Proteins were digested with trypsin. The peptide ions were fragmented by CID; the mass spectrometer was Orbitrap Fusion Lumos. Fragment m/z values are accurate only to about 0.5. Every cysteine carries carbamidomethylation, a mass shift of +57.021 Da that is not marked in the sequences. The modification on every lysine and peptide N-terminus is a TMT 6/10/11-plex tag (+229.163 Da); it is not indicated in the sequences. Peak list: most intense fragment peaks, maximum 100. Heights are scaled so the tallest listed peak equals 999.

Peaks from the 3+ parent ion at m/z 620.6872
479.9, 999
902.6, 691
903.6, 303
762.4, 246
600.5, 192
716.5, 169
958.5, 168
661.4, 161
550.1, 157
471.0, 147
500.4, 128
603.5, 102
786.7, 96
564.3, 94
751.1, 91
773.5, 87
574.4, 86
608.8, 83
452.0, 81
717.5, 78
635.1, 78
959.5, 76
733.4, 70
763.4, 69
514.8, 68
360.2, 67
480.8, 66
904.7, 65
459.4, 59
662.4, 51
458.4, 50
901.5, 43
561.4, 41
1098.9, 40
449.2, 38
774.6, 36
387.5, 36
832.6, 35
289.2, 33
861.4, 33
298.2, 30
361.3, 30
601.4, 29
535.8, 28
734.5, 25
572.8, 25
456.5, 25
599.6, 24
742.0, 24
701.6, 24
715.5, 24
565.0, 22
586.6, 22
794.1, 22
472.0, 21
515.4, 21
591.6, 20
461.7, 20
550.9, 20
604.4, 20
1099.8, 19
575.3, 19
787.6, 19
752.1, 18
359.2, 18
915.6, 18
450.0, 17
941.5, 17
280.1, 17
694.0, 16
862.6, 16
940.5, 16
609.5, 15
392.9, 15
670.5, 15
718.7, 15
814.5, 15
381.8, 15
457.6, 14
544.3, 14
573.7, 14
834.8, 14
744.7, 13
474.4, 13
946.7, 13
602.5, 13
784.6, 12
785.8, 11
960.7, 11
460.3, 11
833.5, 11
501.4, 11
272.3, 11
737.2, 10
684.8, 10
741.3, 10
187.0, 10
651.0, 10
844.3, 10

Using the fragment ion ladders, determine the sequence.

Precursor neutral mass is 1859.040 Da (m/z 620.6872, charge state 3+).

y ions, from the C-terminus, starting at water plus a proton (19.018):
y2 289.2: +270.2 = a mass that would fit N + R
y3 360.2: +71.0 = A
y4 459.4: +99.2 = V
y5 574.4: +115.0 = D
y6 661.4: +87.0 = S
y7 762.4: +101.0 = T
y8 861.4: +99.0 = V
y9 958.5: +97.1 = P
Mass difference, last y ion to MH+: 901.5 = an unread stretch

From a start of one proton (1.007), the b ions read from the N-terminal end:
b2 456.5: +455.5 = a mass that would fit E + P, or L/I + L/I, after taking off the terminal +229.16
b3 603.5: +147.0 = F
b4 716.5: +113.0 = L/I
b5 773.5: +57.0 = G
b6 902.6: +129.1 = E
b8 1098.9: +196.3 = a mass that would fit P + V

From these steps alone: [gap 455.5]FLGEPVTSDVA[gap 270.2]. Each L may be isoleucine.

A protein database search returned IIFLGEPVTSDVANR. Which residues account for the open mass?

455.5 Da is [+229.1629]-II, whose residues add up to 455.331.
270.2 Da is NR, whose residues add up to 270.144.
Whole peptide: calculated 1859.036 Da, measured 1859.040.

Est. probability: 0.99
Labelled peaks:
479.9  y9 2+
902.6  b6
903.6  b6 isotope
762.4  y7
600.5  b9 2+
716.5  b4
958.5  y9
661.4  y6
550.1  b8 2+
471.0  y9-H2O 2+
500.4  b7 2+
603.5  b3
786.7  b13 2+
751.1  b12 2+
773.5  b5
574.4  y5
452.0  b6 2+
717.5  b4 isotope
959.5  y9 isotope
763.4  y7 isotope
360.2  y3
459.4  y4
662.4  y6 isotope
1098.9  b8
774.6  b5 isotope
289.2  y2
861.4  y8
572.8  y11 2+
456.5  b2
742.0  b12-H2O 2+
701.6  b11 2+
604.4  b3 isotope
1099.8  b8 isotope
575.3  y5 isotope
862.6  y8 isotope
460.3  y4 isotope